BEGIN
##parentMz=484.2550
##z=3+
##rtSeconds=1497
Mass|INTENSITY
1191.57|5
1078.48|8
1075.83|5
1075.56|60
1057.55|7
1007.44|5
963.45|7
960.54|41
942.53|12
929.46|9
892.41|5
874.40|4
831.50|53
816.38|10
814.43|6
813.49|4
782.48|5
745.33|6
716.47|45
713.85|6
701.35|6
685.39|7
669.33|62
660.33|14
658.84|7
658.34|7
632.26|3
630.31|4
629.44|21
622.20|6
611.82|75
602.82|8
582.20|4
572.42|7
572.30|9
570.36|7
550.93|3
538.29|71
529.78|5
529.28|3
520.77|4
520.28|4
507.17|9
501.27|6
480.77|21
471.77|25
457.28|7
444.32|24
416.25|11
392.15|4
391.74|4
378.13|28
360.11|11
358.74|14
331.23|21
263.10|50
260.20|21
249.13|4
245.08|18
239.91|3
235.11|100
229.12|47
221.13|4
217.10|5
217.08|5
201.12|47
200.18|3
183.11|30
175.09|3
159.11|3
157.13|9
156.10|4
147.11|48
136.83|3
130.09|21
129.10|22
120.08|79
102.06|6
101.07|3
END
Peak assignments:
y1 +K	147.11
y2 +L	260.20
y3 +A	331.23
y4 +I	444.32
y5 +K	572.42
y6 +G	629.44
y7 +S	716.47
y7^2+	358.74
y8 +D	831.50
y8^2+	416.25
y9 +E	960.54
y9^2+	480.77
y10 +D	1075.56
y10^2+	538.29
y11^2+ +F	611.82
y12^2+ +D	669.33
b2 +LD	229.12
b9	1007.44
b11 +IA	1191.57
y1-H2O	129.10
y1-NH3	130.09
y8-H2O	813.49
y9-H2O	942.53
y9-H2O^2+	471.77
y10-H2O	1057.55
y10-H2O^2+	529.28
y11-H2O^2+	602.82
y12-H2O^2+	660.33
a2	201.12
internal DF-CO	235.11
internal DE	245.08
internal DF	263.10
internal DED	360.11
internal DFD	378.13
internal FDE	392.15
internal DFDE	507.17
imm(E)	102.06
imm(F)	120.08
Peptide: LDFDEDSGKIALK (99%)
PTMs: none | Theoretical neutral mass: 1449.7351 Da | Error: +5.5 ppm | Bond coverage: 12 of 12 | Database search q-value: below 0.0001 | Organism: Methanococcus maripaludis | Observed mass: 1449.743 Da | Residues the ladder does not order: none

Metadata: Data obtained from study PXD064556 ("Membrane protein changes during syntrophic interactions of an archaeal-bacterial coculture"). Organisms in this study: Nitratidesulfovibrio vulgaris str. Hildenborough and Methanococcus maripaludis S2. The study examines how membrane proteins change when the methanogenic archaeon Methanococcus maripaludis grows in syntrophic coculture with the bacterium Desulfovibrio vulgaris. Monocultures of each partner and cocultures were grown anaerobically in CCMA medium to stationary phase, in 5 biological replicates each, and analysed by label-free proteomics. Experimental condition: material: whole cells; medium: CCMA medium, anaerobic, 37 °C; time: stationary phase. Digestion was done with trypsin. Run on Orbitrap Exploris 480, fragmented with HCD.